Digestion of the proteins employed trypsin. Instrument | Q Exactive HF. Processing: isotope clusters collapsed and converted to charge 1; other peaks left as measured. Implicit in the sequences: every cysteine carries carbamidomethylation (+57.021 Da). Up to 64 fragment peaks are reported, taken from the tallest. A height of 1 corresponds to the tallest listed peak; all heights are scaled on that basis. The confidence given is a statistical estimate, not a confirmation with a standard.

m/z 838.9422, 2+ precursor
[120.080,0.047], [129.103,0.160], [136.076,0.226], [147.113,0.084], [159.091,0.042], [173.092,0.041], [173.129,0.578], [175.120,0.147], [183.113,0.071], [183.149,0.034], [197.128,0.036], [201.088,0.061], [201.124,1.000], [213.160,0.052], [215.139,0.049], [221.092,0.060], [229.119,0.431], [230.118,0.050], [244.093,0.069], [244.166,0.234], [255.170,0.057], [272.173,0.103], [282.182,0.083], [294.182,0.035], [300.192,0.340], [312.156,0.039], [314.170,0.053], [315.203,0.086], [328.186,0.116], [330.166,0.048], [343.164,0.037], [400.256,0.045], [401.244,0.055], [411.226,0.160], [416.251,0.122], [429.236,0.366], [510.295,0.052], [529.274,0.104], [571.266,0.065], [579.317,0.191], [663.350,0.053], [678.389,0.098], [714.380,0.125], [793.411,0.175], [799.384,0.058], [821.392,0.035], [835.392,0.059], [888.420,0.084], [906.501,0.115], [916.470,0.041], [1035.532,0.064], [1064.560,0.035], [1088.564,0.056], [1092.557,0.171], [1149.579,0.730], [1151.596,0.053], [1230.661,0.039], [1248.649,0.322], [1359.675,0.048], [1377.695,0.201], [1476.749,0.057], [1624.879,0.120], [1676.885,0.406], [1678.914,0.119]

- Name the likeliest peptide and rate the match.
  TVVEVGGEIDVYTAPK (prob. 99%)

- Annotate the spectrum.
  y1-H2O: 129.103
imm. Y: 136.076
y1: 147.113
int(TA): 173.092
a2: 173.129
b2-H2O: 183.113
b2: 201.124
int(VE): 229.119
int(GGE): 244.093
y2: 244.166
b3-H2O: 282.182
b3: 300.192
y3: 315.203
int(VVE): 328.186
int(EVGG): 343.164
b4-H2O: 411.226
y4: 416.251
b4: 429.236
b5-H2O: 510.295
y5: 579.317
y6: 678.389
y7: 793.411
y8: 906.501
y9: 1035.532
y10: 1092.557
y11: 1149.579
y12: 1248.649
y13-H2O: 1359.675
y13: 1377.695
y14: 1476.749
p: 1676.885

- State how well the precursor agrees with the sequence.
  Calculation gives m/z 838.9407, hence an error of +1.8 ppm.

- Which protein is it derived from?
  Anti-sigma factor antagonist (rsbV5, A0ABY3Z156), residues 14 to 29.